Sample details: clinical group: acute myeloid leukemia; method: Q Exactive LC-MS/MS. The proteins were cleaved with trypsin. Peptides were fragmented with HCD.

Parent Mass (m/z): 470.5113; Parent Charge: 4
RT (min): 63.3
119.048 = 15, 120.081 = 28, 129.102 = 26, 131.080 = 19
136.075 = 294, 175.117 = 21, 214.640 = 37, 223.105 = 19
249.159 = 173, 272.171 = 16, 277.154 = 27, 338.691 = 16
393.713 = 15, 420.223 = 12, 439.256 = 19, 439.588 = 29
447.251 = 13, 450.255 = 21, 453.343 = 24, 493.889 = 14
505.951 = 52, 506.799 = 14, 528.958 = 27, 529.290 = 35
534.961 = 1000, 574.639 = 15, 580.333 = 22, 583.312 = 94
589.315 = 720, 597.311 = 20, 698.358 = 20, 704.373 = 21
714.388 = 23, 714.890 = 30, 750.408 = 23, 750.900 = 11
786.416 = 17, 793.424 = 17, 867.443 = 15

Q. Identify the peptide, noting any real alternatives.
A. IYSAERFLIATGERPR
ID confidence: near certain

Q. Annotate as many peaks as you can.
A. imm F = 120.081, imm Y = 136.075, y1+ = 175.117, y3++ = 214.640, a2+ = 249.159, y2+ = 272.171, b2+ = 277.154, y7++ = 393.713, y11+++ = 439.256, y11+++ iso1 = 439.588, y8++ = 450.255, y13+++ = 505.951, y9++ = 506.799, y14+++ = 534.961, y10++ = 580.333, y15+++ = 589.315, y5-NH3+ = 597.311, y6-NH3+ = 698.358, y12-NH3++ = 714.388, y12-NH3++ iso1 = 714.890, y7+ = 786.416, y14-NH3++ = 793.424, b7+ = 867.443

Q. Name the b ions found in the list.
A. b2 and b7.

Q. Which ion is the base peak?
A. m/z 534.961 is labelled y14+++, which refers to the last 14 residues (SAERFLIATGERPR), charge 3+.

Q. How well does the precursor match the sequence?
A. Using the theoretical m/z of 470.5101, one obtains an error of +2.6 ppm.

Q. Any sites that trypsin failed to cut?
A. n = 1; after R6.